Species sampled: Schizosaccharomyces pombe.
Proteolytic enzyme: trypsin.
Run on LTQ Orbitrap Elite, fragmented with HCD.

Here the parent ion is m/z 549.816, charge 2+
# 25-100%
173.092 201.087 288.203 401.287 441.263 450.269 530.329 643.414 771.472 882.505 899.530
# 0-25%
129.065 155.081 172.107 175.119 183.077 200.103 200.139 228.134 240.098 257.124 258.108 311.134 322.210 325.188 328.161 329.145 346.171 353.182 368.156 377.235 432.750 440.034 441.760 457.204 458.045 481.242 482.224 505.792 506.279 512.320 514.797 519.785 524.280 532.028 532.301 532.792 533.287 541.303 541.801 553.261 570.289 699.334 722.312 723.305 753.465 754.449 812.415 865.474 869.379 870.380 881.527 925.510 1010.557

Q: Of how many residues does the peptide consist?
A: Residues: 9.

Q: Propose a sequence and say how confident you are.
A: AQQQLEILR
Conf.: 0.99

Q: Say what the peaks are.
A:
y1+: 175.119
y2+: 288.203
y3+: 401.287
y4+: 530.329
y5+: 643.414
y5++: 322.210
y6+: 771.472
y7+: 899.530
y7++: 450.269
b2+: 200.103
b3+: 328.161
y4-H2O+: 512.320
y6-H2O+: 753.465
y6-NH3+: 754.449
y6-H2O++: 377.235
y7-H2O+: 881.527
y7-NH3+: 882.505
y7-H2O++: 441.263
y7-NH3++: 441.760
y8-NH3+: 1010.557
b2-NH3+: 183.077
b3-NH3+: 311.134
a2+: 172.107
parent-NH3++: 541.303
internal-QQ: 257.124

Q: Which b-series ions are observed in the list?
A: b2 and b3.

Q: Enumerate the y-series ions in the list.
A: y1, y2, y3, y4, y5, y6 and y7.

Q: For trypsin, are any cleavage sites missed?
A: No, none.